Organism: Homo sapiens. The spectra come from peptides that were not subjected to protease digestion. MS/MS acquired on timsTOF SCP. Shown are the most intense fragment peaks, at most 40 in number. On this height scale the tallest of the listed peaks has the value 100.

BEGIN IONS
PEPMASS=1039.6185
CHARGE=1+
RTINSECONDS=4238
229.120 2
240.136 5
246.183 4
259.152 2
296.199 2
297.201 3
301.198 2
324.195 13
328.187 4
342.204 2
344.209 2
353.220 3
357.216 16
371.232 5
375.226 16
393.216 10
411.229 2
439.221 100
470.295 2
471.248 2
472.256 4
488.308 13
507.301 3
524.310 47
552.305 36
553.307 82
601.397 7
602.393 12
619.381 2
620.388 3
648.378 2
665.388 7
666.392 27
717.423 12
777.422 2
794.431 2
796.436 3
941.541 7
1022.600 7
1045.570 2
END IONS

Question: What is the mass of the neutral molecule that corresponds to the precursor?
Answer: 1038.611 Da, found by subtracting 1.00728 from the m/z and multiplying the difference by 1.

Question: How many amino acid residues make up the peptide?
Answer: It has 9 residues.

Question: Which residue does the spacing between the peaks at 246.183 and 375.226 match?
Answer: A residue mass of 129.043, that of glutamate (E), matches the observed gap of 129.043.

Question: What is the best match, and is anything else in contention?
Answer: [-17.0265]-QLVDIIEKV
Posterior probability: 99%

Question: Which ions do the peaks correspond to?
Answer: int. DI 229.120, y2 246.183, a3 296.199, b3 324.195, int. LVD 328.187, int. DII 342.204, int. IEK-H2O 353.220, y3-H2O 357.216, int. IEK 371.232, y3 375.226, a4 411.229, b4 439.221, y4-H2O 470.295, int. DIIE 471.248, y4 488.308, a5 524.310, b5 552.305, y5 601.397, b6 665.388, b7-NH3 777.422, b7 794.431, p-NH3 1022.600

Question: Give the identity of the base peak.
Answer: The ion at m/z 439.221 is b4, corresponding to the first 4 residues (QLVD), charge 1+.

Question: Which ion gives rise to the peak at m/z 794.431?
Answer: At m/z 794.431 the ion is b7, which denotes the first 7 residues (QLVDIIE), charge 1+.

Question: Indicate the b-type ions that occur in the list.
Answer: b3, b4, b5, b6 and b7.